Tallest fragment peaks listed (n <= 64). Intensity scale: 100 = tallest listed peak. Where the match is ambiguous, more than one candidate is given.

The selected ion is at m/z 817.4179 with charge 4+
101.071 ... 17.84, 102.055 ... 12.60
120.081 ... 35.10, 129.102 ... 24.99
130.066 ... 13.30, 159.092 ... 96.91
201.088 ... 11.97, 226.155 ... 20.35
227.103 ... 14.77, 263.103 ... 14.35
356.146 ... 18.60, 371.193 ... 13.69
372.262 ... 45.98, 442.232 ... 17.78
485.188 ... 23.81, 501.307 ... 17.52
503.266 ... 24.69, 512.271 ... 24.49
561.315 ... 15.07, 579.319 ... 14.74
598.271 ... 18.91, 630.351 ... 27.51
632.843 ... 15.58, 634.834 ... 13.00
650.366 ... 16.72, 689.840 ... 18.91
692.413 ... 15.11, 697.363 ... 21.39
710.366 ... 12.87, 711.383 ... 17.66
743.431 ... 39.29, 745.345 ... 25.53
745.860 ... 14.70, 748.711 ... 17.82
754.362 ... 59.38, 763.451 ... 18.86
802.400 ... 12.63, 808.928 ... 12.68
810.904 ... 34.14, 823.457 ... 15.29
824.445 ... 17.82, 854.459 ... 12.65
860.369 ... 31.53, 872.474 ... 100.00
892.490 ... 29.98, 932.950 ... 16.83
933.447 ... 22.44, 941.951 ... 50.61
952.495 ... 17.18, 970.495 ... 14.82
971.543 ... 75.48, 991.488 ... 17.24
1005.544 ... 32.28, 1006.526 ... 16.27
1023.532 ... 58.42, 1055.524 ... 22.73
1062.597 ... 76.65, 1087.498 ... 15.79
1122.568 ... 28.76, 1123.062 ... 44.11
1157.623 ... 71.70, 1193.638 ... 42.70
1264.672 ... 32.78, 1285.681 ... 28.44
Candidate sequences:
  EAIKHLMEAPEEELFDVQWVEIEEPKK, high, 99%
Modifications: none
Calculated monoisotopic mass: 3265.6217 Da
Share of listed intensity explained: 72%
Bond coverage: 17 of 26
Source protein: Formylmethanofuran dehydrogenase subunit E related protein (MMP0965, Q6LYM5)
Taxon: Methanococcus maripaludis
Precursor neutral mass: 3265.642 Da
Order not fixed by the main ion series: E1-A2, I3-L6, P10-E12, F15-D16, P25-K27
Peak identities:
101.071 ... 17.84 "imm Q", 102.055 ... 12.60 "a1"
120.081 ... 35.10 "imm F", 129.102 ... 24.99 "y1-18"
130.066 ... 13.30 "none", 159.092 ... 96.91 "imm W"
201.088 ... 11.97 "b2", 226.155 ... 20.35 "int PK"
227.103 ... 14.77 "int PE", 263.103 ... 14.35 "int FD"
356.146 ... 18.60 "int PEE", 371.193 ... 13.69 "none"
372.262 ... 45.98 "y3", 442.232 ... 17.78 "none"
485.188 ... 23.81 "int PEEE", 501.307 ... 17.52 "y4"
503.266 ... 24.69 "b9-18^2", 512.271 ... 24.49 "b9^2"
561.315 ... 15.07 "b5-18", 579.319 ... 14.74 "none"
598.271 ... 18.91 "int PEEEL", 630.351 ... 27.51 "y5"
632.843 ... 15.58 "none", 634.834 ... 13.00 "y10-17^2"
650.366 ... 16.72 "none", 689.840 ... 18.91 "b12^2"
692.413 ... 15.11 "b6", 697.363 ... 21.39 "none"
710.366 ... 12.87 "none", 711.383 ... 17.66 "none"
743.431 ... 39.29 "y6", 745.345 ... 25.53 "int PEEELF"
745.860 ... 14.70 "none", 748.711 ... 17.82 "y18^3"
754.362 ... 59.38 "b13^2", 763.451 ... 18.86 "none"
802.400 ... 12.63 "b14-17^2", 808.928 ... 12.68 "none"
810.904 ... 34.14 "b14^2", 823.457 ... 15.29 "b7"
824.445 ... 17.82 "none", 854.459 ... 12.65 "y7-18"
860.369 ... 31.53 "none", 872.474 ... 100.00 "y7"
892.490 ... 29.98 "none", 932.950 ... 16.83 "b16-18^2"
933.447 ... 22.44 "b16-17^2", 941.951 ... 50.61 "b16^2"
952.495 ... 17.18 "b8", 970.495 ... 14.82 "none"
971.543 ... 75.48 "y8", 991.488 ... 17.24 "b17^2"
1005.544 ... 32.28 "none", 1006.526 ... 16.27 "none"
1023.532 ... 58.42 "b9", 1055.524 ... 22.73 "b18^2"
1062.597 ... 76.65 "none", 1087.498 ... 15.79 "none"
1122.568 ... 28.76 "y18^2", 1123.062 ... 44.11 "y18^2 iso1"
1157.623 ... 71.70 "y9", 1193.638 ... 42.70 "none"
1264.672 ... 32.78 "none", 1285.681 ... 28.44 "y10"
Another precursor seems to contribute: AGLEAMGLELFAKER, 2+, precursor 817.93. Ions: b4 371.193, b5 442.232, y5 650.366, y6 763.451, y7 892.490, y9 1062.597, y10 1193.638, y11 1264.672

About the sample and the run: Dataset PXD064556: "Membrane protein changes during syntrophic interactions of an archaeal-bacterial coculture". Species in the dataset: Nitratidesulfovibrio vulgaris str. Hildenborough and Methanococcus maripaludis S2. Recorded for this sample: treatment: monoculture; material: whole cells; medium: CCMA medium, anaerobic, 37 °C; time: stationary phase. Protein digestion was performed with trypsin. Peptides were fragmented with HCD and the spectra were recorded on Orbitrap Exploris 480.